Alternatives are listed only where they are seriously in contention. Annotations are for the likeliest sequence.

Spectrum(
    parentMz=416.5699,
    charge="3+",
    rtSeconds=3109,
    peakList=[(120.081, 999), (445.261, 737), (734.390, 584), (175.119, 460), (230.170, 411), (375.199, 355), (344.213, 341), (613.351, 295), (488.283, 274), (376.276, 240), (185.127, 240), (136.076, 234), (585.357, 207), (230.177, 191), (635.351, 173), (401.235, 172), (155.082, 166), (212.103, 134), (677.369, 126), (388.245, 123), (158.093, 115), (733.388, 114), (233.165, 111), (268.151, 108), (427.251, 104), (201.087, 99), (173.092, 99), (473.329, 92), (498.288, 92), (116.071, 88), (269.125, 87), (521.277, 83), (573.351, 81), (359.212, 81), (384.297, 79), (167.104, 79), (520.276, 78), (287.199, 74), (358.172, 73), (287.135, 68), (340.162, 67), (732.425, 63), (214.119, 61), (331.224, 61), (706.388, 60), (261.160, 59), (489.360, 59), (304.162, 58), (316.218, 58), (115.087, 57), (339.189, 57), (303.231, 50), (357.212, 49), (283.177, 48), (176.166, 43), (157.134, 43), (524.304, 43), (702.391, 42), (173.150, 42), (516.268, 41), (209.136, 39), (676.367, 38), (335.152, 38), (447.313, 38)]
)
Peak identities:
175.119,y1+
304.162,y2+
375.199,y3+
488.283,y4+
635.351,y5+
706.388,y6+
344.213,b1+
445.261,b2+
613.351,b4+
158.093,y1-NH3+
287.135,y2-NH3+
358.172,y3-NH3+
427.251,b2-H2O+
524.304,b3-H2O+
316.218,a1+
585.357,a4+
157.134,LA-CO internal
173.092,AE-CO internal
185.127,LA internal
201.087,AE internal
233.165,FL-CO internal
261.160,FL internal
120.081,Imm-F
230.170,tag ion
Peptide matches:
1. (+229.16)-NTPAFLAER 0.99
Elemental formula: C53[13C]4H91N14[15N]O16; Calculated mass: 1246.6873 Da; Precursor mass error: +0.5 ppm; Taxon: Homo sapiens; Stretches of unproven order: none

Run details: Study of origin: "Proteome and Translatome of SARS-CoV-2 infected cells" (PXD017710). The biological material was derived from Homo sapiens. Sample conditions: run type: fraction series; material: cells; fraction: 4. Protease for the digest: trypsin. The measurements used Q Exactive HF as the mass spectrometer and HCD for fragmentation.